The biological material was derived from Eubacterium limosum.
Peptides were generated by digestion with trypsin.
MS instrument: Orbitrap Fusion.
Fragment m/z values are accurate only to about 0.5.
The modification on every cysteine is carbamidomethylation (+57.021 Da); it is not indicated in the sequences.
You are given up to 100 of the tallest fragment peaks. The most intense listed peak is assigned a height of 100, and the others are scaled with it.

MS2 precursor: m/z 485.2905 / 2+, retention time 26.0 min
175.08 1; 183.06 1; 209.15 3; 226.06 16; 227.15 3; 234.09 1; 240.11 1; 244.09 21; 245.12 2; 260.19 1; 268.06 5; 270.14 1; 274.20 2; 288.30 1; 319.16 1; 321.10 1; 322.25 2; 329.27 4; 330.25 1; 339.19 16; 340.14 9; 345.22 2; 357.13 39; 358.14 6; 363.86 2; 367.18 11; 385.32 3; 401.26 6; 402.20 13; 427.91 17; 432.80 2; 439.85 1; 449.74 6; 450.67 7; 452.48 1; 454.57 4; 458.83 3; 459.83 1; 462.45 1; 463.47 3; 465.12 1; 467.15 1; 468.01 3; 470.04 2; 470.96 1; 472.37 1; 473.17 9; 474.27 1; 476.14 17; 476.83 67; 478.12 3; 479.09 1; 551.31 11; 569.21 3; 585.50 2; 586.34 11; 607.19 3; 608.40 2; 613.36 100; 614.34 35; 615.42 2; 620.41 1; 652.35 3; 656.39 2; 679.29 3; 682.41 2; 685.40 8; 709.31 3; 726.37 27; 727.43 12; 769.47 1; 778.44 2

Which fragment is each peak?
b2-H2O+ = 226.06; b2+ = 244.09; a3+ = 329.27; b3-H2O+ = 339.19; b3+ = 357.13; b3+ isotope = 358.14; y3+ = 401.26; y7++ = 427.91; p-H2O++ = 476.14; b5-H2O+ = 551.31; b5+ = 569.21; y5+ = 613.36; y5+ isotope = 614.34; y6-NH3+ = 709.31; y6+ = 726.37; y6+ isotope = 727.43

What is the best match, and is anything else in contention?
DKIPDIIR
Conf.: 99%
Next best: none

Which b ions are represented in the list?
b2, b3 and b5.

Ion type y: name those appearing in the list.
y3, y5, y6 and y7.

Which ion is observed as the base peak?
The peak at m/z 613.36 is assigned to y5+, which represents the last 5 residues (PDIIR), charge 1+.

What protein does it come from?
Nucleoside triphosphate pyrophosphohydrolase (B2M23_20685, A0AAC9QYY3), residues 11 to 18; it is shared, with other genes numbering 1.